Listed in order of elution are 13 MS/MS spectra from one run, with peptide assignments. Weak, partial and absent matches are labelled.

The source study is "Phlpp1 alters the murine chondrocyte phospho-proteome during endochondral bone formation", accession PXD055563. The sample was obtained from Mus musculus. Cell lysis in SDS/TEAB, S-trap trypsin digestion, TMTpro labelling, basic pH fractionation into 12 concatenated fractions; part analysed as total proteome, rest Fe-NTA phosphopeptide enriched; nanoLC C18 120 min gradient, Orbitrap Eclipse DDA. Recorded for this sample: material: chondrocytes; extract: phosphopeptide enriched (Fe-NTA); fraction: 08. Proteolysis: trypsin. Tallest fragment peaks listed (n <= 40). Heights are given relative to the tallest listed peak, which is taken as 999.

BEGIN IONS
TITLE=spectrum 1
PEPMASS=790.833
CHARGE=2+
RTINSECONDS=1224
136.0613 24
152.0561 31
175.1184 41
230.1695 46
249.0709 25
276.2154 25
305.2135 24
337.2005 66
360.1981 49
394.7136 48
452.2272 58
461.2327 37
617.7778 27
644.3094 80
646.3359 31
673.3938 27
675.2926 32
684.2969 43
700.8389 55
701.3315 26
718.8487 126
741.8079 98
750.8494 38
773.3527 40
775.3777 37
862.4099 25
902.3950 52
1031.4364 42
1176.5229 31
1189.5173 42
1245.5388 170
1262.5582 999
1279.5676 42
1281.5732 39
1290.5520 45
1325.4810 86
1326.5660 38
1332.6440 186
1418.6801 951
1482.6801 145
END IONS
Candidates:
1. [TMTpro]-M[Oxidation]EEESQS[Phospho]QGR - 0.50
2. [TMTpro]-M[Oxidation]EEES[Phospho]QSQGR - 0.40
The site of the modification is ambiguous.
Matched peaks for the leading candidate: 644.3094 y(6)-98 | 902.3950 y(8)-98 | 360.1981 y(3) | 1031.4364 y(9)-98 | 175.1184 y(1) | 773.3527 y(7)-98 | 775.3777 b(4)-64 | 646.3359 b(3)-64 | 862.4099 b(5)-64 | 305.2135 cleaved tag

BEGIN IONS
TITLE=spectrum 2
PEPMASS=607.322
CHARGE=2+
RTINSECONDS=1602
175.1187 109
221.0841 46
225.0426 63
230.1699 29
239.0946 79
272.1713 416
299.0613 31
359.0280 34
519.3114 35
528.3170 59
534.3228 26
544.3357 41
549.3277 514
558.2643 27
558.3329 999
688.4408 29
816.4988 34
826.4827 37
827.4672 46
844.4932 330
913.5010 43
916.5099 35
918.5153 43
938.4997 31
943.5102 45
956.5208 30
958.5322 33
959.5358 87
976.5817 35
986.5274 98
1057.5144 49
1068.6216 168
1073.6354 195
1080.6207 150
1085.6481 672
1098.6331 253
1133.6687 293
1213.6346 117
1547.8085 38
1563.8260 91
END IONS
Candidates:
1. [TMTpro]-RLNSS[Phospho]PR - 0.90
Matched peaks: 558.3329 precursor-98^2 | 272.1713 y(2) | 844.4932 b(5)-98 | 1213.6346 precursor | 175.1187 y(1) | 688.4408 b(3)

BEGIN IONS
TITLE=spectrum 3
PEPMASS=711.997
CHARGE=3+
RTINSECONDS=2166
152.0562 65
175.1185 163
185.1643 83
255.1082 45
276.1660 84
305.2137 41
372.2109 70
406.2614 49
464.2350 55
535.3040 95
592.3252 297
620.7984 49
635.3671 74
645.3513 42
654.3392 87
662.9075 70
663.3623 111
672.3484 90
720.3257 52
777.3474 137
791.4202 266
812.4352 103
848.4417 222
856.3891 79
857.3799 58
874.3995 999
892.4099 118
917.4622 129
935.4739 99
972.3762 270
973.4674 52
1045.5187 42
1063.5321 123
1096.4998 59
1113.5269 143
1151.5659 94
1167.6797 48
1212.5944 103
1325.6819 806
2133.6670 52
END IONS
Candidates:
1. [TMTpro]-TEGAQGSQVPGSSS[Phospho]NSTR - 0.30
2. [TMTpro]-TEGAQGSQVPGSS[Phospho]SNSTR - 0.25
3. [TMTpro]-TEGAQGSQVPGSSSNS[Phospho]TR - 0.25
4. [TMTpro]-TEGAQGSQVPGS[Phospho]SSNSTR - 0.20
The site of the modification is ambiguous.
Matched peaks for the leading candidate: 874.3995 y(9)-98 | 592.3252 b(3) | 972.3762 y(9) | 791.4202 b(5) | 848.4417 b(6) | 175.1185 y(1) | 777.3474 y(8)-98 | 917.4622 b(7)-18 | 1063.5321 b(8) | 663.3623 b(4) | 935.4739 b(7) | 535.3040 b(2) | 276.1660 y(2) | 635.3671 a(4) | 973.4674 y(10)-98 | 720.3257 y(7)-98 | 406.2614 b(1) | 645.3513 b(4)-18 | 1045.5187 b(8)-18 | 305.2137 cleaved tag

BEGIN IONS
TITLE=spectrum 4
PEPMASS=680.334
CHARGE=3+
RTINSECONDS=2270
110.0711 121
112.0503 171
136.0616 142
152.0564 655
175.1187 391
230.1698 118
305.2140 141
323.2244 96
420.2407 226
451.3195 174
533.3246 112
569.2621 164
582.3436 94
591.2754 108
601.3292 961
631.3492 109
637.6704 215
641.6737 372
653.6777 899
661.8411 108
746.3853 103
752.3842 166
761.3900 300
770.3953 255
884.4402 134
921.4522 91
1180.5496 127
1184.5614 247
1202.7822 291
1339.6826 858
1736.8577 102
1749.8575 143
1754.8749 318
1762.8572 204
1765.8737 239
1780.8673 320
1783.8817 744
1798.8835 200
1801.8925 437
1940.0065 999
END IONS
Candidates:
1. [TMTpro]-DLHSQERST[Phospho]PLSER - 0.40
2. [TMTpro]-DLHS[Phospho]QERSTPLSER - 0.35
3. [TMTpro]-DLHSQERS[Phospho]TPLSER - 0.15
The site of the modification is ambiguous.
Matched peaks for the leading candidate: 601.3292 y(5) | 175.1187 y(1) | 761.3900 y(13)-98^2 | 420.2407 b(1) | 305.2140 cleaved tag | 110.0711 imm H | 533.3246 b(2)

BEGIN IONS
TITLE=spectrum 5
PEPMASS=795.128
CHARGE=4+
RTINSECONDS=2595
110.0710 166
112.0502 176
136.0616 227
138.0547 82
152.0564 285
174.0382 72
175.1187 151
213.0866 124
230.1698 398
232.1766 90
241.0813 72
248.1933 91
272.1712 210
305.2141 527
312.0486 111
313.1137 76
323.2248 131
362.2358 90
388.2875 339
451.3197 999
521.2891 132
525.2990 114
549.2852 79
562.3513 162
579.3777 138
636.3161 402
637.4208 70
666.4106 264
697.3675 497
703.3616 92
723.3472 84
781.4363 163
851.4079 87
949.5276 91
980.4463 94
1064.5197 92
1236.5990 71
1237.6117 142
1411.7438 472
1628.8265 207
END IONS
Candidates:
1. [TMTpro]-TDDSQEK[TMTpro]TDDS[Phospho]QETQDSQK[TMTpro] - 0.60
2. [TMTpro]-TDDSQEK[TMTpro]TDDSQET[Phospho]QDSQK[TMTpro] - 0.35
3. [TMTpro]-TDDSQEK[TMTpro]T[Phospho]DDSQETQDSQK[TMTpro] - 0.05
The site of the modification is ambiguous.
Matched peaks for the leading candidate: 451.3197 y(1) | 305.2141 cleaved tag | 636.3161 b(3) | 666.4106 y(3) | 1628.8265 b(9) | 781.4363 y(4) | 562.3513 y(2)-17 | 579.3777 y(2) | 521.2891 b(2) | 980.4463 b(6) | 851.4079 b(5) | 723.3472 b(4)

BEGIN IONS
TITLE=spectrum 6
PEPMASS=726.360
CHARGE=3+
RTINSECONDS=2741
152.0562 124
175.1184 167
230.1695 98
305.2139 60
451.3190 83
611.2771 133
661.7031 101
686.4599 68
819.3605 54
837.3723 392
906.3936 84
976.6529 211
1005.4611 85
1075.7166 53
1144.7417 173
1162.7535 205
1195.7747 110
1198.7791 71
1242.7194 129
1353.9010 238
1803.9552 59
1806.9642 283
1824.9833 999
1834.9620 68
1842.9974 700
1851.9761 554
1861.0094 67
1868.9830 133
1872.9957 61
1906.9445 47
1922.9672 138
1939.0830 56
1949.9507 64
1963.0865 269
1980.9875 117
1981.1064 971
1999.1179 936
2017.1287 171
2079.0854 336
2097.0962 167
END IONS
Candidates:
1. [TMTpro]-K[TMTpro]RT[Phospho]VS[Phospho]PEGYSER - 0.90
Matched peaks: 837.3723 y(7) | 976.6529 b(3)-98 | 175.1184 y(1) | 611.2771 y(5) | 1242.7194 b(5)-98 | 1005.4611 y(9)-98 | 906.3936 y(8)-98 | 305.2139 cleaved tag | 819.3605 y(7)-18 | 1075.7166 b(4)-98

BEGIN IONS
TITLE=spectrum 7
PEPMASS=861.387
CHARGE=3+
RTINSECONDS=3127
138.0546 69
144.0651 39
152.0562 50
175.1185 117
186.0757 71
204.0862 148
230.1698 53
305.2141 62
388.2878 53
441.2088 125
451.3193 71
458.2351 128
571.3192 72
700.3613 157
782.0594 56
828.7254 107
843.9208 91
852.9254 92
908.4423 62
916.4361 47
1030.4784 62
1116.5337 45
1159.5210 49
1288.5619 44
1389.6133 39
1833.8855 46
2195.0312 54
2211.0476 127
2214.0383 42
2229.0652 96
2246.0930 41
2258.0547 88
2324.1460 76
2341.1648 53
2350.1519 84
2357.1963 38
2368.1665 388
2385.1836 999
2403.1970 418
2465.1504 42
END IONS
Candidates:
1. [TMTpro]-RRS[Phospho]IS[Phospho]ETEENTDELPGER - 0.50
2. [TMTpro]-RRSIS[Phospho]ET[Phospho]EENTDELPGER - 0.30
3. [TMTpro]-RRS[Phospho]ISET[Phospho]EENTDELPGER - 0.20
The site of the modification is ambiguous.
Matched peaks for the leading candidate: 700.3613 y(6) | 458.2351 y(4) | 441.2088 y(4)-17 | 175.1185 y(1) | 828.7254 precursor-98^3 | 571.3192 y(5) | 305.2141 cleaved tag | 1030.4784 y(9) | 1159.5210 y(10) | 916.4361 y(8) | 1288.5619 y(11) | 1389.6133 y(12)

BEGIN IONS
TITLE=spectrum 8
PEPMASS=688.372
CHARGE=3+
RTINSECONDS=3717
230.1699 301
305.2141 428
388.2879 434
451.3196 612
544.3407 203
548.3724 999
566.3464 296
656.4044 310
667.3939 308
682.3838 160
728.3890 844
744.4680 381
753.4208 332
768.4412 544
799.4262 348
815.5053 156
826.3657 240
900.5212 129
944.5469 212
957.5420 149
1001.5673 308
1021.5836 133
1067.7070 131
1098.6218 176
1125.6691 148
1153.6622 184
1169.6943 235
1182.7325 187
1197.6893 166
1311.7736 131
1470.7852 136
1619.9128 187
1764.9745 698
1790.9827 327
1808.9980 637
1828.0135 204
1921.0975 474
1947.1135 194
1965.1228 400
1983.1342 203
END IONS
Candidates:
1. [TMTpro]-RLTS[Phospho]AEGPVTTDK[TMTpro] - 0.80
2. [TMTpro]-RLT[Phospho]SAEGPVTTDK[TMTpro] - 0.20
The site of the modification is ambiguous.
Matched peaks for the leading candidate: 451.3196 y(1) | 768.4412 y(4) | 305.2141 cleaved tag | 744.4680 b(4)-98 | 667.3939 y(3) | 1001.5673 b(7)-98 | 566.3464 y(2) | 944.5469 b(6)-98 | 1098.6218 b(8)-98 | 1197.6893 b(9)-98 | 815.5053 b(5)-98 | 1021.5836 y(7)

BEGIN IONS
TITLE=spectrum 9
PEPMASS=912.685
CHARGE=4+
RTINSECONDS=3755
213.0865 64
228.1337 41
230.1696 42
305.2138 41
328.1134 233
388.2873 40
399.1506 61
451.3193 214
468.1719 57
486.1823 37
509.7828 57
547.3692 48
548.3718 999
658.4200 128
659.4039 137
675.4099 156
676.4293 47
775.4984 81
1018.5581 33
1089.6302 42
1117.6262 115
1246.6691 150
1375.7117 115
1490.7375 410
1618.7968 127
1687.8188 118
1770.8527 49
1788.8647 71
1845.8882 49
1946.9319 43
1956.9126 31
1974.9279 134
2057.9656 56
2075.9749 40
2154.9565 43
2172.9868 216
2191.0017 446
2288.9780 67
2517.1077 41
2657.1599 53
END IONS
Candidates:
1. [TMTpro]-RVDQQSVEEDQS[Phospho]TGETDPDDASVVQPK[TMTpro] - 0.75
2. [TMTpro]-RVDQQSVEEDQST[Phospho]GETDPDDASVVQPK[TMTpro] - 0.20
The site of the modification is ambiguous.
Matched peaks for the leading candidate: 548.3718 y(2) | 2191.0017 b(17)-98 | 1490.7375 b(10) | 328.1134 internal DPD | 451.3193 y(1) | 675.4099 b(3) | 1246.6691 b(8) | 659.4039 y(3)-17 | 1974.9279 b(15)-98 | 658.4200 y(3)-18 | 1618.7968 b(11) | 1687.8188 b(12)-98 | 1375.7117 b(9) | 1117.6262 b(7) | 775.4984 y(4) | 1788.8647 b(13)-98 | 2288.9780 b(17) | 213.0865 internal DP | 399.1506 internal PDDA | 509.7828 b(6)^2 | 1845.8882 b(14)-98 | 676.4293 y(3) | 1089.6302 a(7) | 228.1337 internal VQ | 305.2138 cleaved tag | 2075.9749 b(16)-98 | 486.1823 internal PDDAS | 1018.5581 b(6)

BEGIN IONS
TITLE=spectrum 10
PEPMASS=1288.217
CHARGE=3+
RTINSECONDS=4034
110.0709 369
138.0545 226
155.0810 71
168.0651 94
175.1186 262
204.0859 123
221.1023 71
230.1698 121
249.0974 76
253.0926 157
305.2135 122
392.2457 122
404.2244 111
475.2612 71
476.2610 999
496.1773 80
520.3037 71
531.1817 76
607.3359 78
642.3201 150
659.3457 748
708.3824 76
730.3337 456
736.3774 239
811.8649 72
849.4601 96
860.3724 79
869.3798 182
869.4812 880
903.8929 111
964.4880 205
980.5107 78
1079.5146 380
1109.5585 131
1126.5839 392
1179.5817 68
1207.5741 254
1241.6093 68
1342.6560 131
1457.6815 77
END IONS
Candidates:
1. [TMTpro]-SQSELDDQHDYDS[Phospho]VASDEDTDQEPLPSAGATR - 0.70
2. [TMTpro]-SQSELDDQHDYDSVAS[Phospho]DEDTDQEPLPSAGATR - 0.25
The site of the modification is ambiguous.
Matched peaks for the leading candidate: 869.4812 y(9) | 659.3457 y(7) | 730.3337 b(10)^2 | 1126.5839 y(11) | 1079.5146 b(7) | 110.0709 imm H | 175.1186 y(1) | 1207.5741 b(8) | 736.3774 b(4) | 964.4880 b(6) | 869.3798 b(12)^2 | 253.0926 internal HD | 642.3201 y(7)-17 | 1109.5585 y(11)-17 | 1342.6560 y(13) | 392.2457 b(1) | 305.2135 cleaved tag | 903.8929 b(13)-98^2 | 404.2244 y(4) | 849.4601 b(5) | 496.1773 internal DDQH | 860.3724 b(12)-18^2 | 980.5107 y(10)-18 | 607.3359 b(3) | 1457.6815 y(14) | 531.1817 internal HDYD | 708.3824 a(4) | 811.8649 b(11)^2 | 520.3037 b(2) | 475.2612 y(5) | 1179.5817 a(8) | 1241.6093 y(12)

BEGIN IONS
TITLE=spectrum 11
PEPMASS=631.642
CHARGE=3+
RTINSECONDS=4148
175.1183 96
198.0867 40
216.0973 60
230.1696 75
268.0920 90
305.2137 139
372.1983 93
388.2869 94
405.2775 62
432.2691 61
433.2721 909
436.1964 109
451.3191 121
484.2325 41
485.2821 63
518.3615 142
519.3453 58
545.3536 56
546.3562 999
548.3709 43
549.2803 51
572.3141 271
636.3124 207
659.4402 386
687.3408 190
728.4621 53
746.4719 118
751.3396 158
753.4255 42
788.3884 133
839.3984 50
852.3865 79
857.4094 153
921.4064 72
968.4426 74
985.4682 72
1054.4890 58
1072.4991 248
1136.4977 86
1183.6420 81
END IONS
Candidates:
1. [TMTpro]-QILSQS[Phospho]TDSLNM[Oxidation]R - 0.90
Matched peaks: 546.3562 b(2) | 433.2721 b(1) | 659.4402 b(3) | 572.3141 y(5)-64 | 636.3124 y(5) | 687.3408 y(6)-64 | 751.3396 y(6) | 518.3615 a(2) | 305.2137 cleaved tag | 788.3884 y(7)-64 | 746.4719 b(4) | 436.1964 y(3) | 175.1183 y(1) | 372.1983 y(3)-64 | 1136.4977 y(10)-98 | 852.3865 y(7) | 921.4064 y(8)-98 | 485.2821 y(4)-64 | 405.2775 a(1) | 216.0973 internal SQ | 728.4621 b(4)-18 | 549.2803 y(4) | 198.0867 internal SQ-18

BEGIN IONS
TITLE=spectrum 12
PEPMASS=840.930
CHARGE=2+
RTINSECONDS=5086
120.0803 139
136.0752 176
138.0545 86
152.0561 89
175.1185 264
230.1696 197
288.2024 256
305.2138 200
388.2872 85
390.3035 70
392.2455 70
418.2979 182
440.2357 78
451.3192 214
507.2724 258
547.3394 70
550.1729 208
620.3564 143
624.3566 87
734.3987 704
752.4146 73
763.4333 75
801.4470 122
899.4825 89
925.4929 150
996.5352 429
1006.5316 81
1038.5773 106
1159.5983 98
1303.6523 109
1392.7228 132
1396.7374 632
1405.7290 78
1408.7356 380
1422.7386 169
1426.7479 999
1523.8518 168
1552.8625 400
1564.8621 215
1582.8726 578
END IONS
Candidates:
1. [TMTpro]-LESQYLTSS[Phospho]LR - 0.50
2. [TMTpro]-LESQYLTS[Phospho]SLR - 0.25
3. [TMTpro]-LESQYLT[Phospho]SSLR - 0.15
The site of the modification is ambiguous.
Matched peaks for the leading candidate: 175.1185 y(1) | 288.2024 y(2) | 305.2138 cleaved tag | 418.2979 b(1) | 136.0752 imm Y | 925.4929 b(5) | 1038.5773 b(6) | 390.3035 a(1) | 547.3394 b(2)

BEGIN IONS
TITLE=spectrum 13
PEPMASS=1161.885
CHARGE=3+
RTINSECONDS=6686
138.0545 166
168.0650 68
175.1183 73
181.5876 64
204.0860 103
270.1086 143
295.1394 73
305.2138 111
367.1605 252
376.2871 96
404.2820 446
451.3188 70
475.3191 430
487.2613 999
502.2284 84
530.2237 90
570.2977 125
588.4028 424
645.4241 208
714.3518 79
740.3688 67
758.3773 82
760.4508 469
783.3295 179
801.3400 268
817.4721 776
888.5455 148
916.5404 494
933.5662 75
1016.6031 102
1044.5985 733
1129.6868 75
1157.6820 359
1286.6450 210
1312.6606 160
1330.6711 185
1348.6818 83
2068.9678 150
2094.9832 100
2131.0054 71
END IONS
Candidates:
1. [TMTpro]-VALGDGVQLPPGDYSTT[Phospho]PGGTLFSTT[Phospho]PGGTR - 0.40
2. [TMTpro]-VALGDGVQLPPGDYS[Phospho]TTPGGTLFSTT[Phospho]PGGTR - 0.20
3. [TMTpro]-VALGDGVQLPPGDY[Phospho]STTPGGTLFSTT[Phospho]PGGTR - 0.15
4. [TMTpro]-VALGDGVQLPPGDYST[Phospho]TPGGTLFSTT[Phospho]PGGTR - 0.10
The site of the modification is ambiguous.
Matched peaks for the leading candidate: 487.2613 y(5) | 817.4721 b(6) | 1044.5985 b(8) | 916.5404 b(7) | 760.4508 b(5) | 404.2820 b(1) | 475.3191 b(2) | 588.4028 b(3) | 1157.6820 b(9) | 367.1605 internal PPGD | 645.4241 b(4) | 1330.6711 y(14)-98 | 888.5455 a(7) | 270.1086 internal PGD | 570.2977 y(6)-98 | 305.2138 cleaved tag | 1016.6031 a(8) | 376.2871 a(1) | 530.2237 internal PPGDY | 758.3773 y(8)-98 | 1129.6868 a(9) | 175.1183 y(1)